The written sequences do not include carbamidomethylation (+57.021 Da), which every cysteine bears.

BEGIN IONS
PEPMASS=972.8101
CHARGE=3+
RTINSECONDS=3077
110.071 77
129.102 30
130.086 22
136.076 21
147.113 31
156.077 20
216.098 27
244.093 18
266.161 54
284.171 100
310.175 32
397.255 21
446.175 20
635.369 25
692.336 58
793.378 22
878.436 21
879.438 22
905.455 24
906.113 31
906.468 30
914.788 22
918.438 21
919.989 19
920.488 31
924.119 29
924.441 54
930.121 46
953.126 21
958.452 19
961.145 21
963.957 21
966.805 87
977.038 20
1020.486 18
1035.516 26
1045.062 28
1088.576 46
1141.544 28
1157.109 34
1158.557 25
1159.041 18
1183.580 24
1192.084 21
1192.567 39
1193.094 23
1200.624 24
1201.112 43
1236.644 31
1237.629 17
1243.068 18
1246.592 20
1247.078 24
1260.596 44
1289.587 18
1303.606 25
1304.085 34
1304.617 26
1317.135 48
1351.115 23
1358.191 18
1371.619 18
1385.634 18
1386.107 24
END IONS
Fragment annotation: 147.11 y1; 284.17 y2; 397.26 y3; 635.37 y5; 919.99 y15(2+); 1045.06 y17(2+); 1088.58 y18(2+); 1157.11 y19(2+); 1200.62 y20(2+); 905.46 y23(3+); 446.18 b4; 1020.49 b18(2+); 1141.54 b20(2+); 1192.08 b21(2+); 1260.60 b22(2+); 1317.14 b23(2+); 129.10 y1-18; 130.09 y1-17; 266.16 y2-18; 966.81 parent-18(3+); 110.07 Imm-H; 920.49 y15(2+)+i
Peptide call: AMNEASHSHLGMLVFREEIETHLHK - very high, 99%
Modifications: none; Molecular formula: C126H198N38O38S2; Calculated mass: 2915.4171 Da; Bonds covered: 13 of 24; Taxon: Homo sapiens; Stretches of unproven order: A1-M2, N3-E4, H9-L10, G11-E18, I19-E20

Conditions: The sample was taken from Homo sapiens. The proteins had been digested by trypsin. Fragmentation was carried out by HCD.